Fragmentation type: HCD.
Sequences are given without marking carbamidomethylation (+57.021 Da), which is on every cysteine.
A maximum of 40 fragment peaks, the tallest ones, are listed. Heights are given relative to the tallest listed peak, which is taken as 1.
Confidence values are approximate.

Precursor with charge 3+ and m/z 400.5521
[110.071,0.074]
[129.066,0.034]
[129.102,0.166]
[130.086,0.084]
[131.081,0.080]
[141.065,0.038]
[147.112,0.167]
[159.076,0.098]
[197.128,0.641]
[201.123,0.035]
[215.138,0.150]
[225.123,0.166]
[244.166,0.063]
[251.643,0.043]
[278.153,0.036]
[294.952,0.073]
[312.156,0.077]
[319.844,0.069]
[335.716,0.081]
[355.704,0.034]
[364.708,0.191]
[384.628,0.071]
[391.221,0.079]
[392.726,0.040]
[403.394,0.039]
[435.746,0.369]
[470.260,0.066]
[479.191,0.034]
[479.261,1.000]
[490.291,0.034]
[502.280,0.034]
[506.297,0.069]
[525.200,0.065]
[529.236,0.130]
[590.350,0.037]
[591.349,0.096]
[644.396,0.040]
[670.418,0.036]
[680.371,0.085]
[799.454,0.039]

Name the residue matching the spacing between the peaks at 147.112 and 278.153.
That is a gap of 131.041, so it matches methionine (M) (residue mass 131.040).

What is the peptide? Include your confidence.
ELSAAHTLVMK 0.99

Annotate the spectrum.
110.07 = immonium H, 129.10 = y1-H2O, 130.09 = y1-NH3, 131.08 = internal SA-CO, 141.07 = internal SA-H2O, 147.11 = y1, 159.08 = internal SA, 201.12 = internal LS, 215.14 = a2, 225.12 = b2-H2O, 278.15 = y2, 312.16 = b3-H2O, 319.84 = y9³⁺, 355.70 = y6-H2O²⁺, 364.71 = y6²⁺, 391.22 = y7-H2O²⁺, 435.75 = y8²⁺, 470.26 = y9-H2O²⁺, 479.26 = y9²⁺, 591.35 = y5, 799.45 = y7